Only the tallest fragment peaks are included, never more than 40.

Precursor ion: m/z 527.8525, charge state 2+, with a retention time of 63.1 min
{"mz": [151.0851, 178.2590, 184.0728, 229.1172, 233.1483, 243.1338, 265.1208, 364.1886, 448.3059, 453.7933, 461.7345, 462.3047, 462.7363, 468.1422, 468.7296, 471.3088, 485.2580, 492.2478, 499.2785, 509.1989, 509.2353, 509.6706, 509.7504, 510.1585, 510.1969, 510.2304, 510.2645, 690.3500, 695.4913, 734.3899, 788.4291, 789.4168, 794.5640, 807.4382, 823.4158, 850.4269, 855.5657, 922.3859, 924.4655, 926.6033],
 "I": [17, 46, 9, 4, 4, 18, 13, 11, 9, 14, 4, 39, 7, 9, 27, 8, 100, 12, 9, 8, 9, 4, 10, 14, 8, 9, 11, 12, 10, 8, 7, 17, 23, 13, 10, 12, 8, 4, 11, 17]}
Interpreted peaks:
y2-H2O: 243.1338
b8-NH3^2: 453.7933
b8^2: 462.3047
b6: 695.4913
b7: 794.5640
y7: 855.5657
y8: 926.6033
Best match: KALRLLVEL
Probability: 99%
Other candidates: -
Explained intensity: 22%
Organism: Homo sapiens

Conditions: The sample derives from Homo sapiens. Experimental condition: material: brain tumor tissue; clinical group: medulloblastoma; extract: HLA class I immunoprecipitation (W6/32). The peptides went into the measurement without being digested by a protease. MS2 spectra: CID, acquired on Orbitrap Fusion Lumos.